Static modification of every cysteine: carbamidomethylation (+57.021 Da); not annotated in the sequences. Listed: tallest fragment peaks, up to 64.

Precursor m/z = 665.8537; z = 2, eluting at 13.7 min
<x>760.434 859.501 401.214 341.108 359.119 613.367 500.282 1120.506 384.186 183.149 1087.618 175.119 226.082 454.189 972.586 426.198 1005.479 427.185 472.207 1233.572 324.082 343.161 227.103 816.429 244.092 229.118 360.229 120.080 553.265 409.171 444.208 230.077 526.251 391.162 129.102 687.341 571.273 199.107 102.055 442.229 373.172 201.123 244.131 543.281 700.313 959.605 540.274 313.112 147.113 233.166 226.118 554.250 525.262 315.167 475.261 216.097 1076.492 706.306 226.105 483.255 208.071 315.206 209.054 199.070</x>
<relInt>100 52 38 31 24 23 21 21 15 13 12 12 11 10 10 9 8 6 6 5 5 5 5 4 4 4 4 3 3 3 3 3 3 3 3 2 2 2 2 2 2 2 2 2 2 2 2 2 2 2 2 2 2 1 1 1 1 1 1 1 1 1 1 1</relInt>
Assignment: ENDLVFLVPER, probability 0.99
Modifications: none
Theoretical neutral mass: 1329.6929 Da
Mass error: -0.0 ppm
Intensity explained: 78%
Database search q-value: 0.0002
What each peak is:
* 102.055 = a1
* 120.080 = imm F
* 175.119 = y1
* 199.107 = internal-PE-CO
* 201.123 = internal-DL-CO
* 216.097 = a2
* 226.082 = b2-H2O
* 227.103 = internal-PE
* 229.118 = internal-DL
* 230.077 = internal-ND
* 244.092 = b2
* 341.108 = b3-H2O
* 343.161 = internal-NDL
* 359.119 = b3
* 360.229 = internal-LVF
* 384.186 = y3-NH3
* 401.214 = y3
* 442.229 = internal-NDLV
* 444.208 = a4
* 454.189 = b4-H2O
* 472.207 = b4
* 483.255 = y4-NH3
* 500.282 = y4
* 553.265 = b5-H2O
* 554.250 = b5-NH3
* 571.273 = b5
* 613.367 = y5
* 760.434 = y6
* 859.501 = y7
* 972.586 = y8
* 1087.618 = y9

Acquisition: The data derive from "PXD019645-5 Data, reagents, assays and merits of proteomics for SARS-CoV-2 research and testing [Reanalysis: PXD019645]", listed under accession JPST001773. Proteins were digested with trypsin. Measurements were performed with Orbitrap Fusion Lumos as the instrument.